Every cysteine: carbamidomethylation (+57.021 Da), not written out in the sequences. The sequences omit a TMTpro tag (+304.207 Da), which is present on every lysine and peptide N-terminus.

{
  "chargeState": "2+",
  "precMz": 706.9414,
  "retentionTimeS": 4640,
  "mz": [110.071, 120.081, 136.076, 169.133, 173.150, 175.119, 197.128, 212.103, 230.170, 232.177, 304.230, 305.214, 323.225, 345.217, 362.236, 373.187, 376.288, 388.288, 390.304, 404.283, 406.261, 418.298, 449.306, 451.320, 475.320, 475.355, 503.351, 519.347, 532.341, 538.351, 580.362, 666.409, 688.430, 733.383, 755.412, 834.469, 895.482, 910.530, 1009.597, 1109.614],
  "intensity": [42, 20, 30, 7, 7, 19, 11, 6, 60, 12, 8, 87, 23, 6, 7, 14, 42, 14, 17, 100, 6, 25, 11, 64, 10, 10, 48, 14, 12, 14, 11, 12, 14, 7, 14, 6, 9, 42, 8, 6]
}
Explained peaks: 451.320 is y1 | 538.351 is y2 | 666.409 is y3 | 910.530 is y5 | 1009.597 is y6 | 404.283 is b1 | 503.351 is b2 | 376.288 is a1 | 475.355 is a2 | 169.133 is internal-VP-CO | 197.128 is internal-VP | 373.187 is internal-PFQ | 120.081 is imm. F | 305.214 is whole tag
Match: VVPFQSK, 99%
PTMs: only the fixed ones | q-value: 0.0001 | Organism: Mus musculus | Observed mass: 1411.868 Da | Order taken from the database: P3-F4

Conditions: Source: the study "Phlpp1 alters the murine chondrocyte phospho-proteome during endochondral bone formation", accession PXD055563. organism=Mus musculus. Recorded for this sample: material: chondrocytes; extract: total protein (unenriched); fraction: 08. Proteins were subjected to digestion with trypsin. Spectra were acquired on Orbitrap Fusion Lumos.